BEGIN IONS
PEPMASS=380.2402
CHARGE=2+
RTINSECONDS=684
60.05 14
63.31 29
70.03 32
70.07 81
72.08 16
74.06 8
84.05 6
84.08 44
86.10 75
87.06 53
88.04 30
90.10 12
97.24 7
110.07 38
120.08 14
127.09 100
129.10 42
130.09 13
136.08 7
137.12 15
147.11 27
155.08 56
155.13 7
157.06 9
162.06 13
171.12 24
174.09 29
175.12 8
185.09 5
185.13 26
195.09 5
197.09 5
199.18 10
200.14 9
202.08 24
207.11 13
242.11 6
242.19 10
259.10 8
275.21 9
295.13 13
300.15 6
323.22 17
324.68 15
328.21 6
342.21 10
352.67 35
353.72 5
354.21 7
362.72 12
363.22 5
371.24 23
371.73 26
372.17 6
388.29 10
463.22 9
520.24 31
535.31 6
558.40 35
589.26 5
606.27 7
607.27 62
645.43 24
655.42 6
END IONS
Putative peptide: NSGLLKK 0.99
Modifications: none
Molecular formula: C33H62N10O10
Monoisotopic mass: 758.4650 Da
Precursor mass error: +1.1 ppm
Share of listed intensity explained: 36%
Cleavages seen: 6 of 6
Observed mass: 758.466 Da
Order taken from the database: none
Fragment annotation: y1 = 147.11; y2 = 275.21; y3 = 388.29; y5 = 558.40; y6 = 645.43; y6++ = 323.22; b2 = 202.08; b3 = 259.10; y1-H2O = 129.10; y1-NH3 = 130.09; a1 = 87.06; a2 = 174.09; prec-H2O++ = 371.24; prec-NH3++ = 371.73; immonium S = 60.05; immonium K-NH3 = 84.08; immonium L/I = 86.10

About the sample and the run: Sampled organism(s): Drosophila melanogaster. Sample details: strain: S2R+; material: cells; silac mix: Hakai knockdown (heavy) vs lacZ control knockdown (light), forward. Proteins were proteolysed with trypsin. Which instrument and fragmentation? Q Exactive Plus and HCD.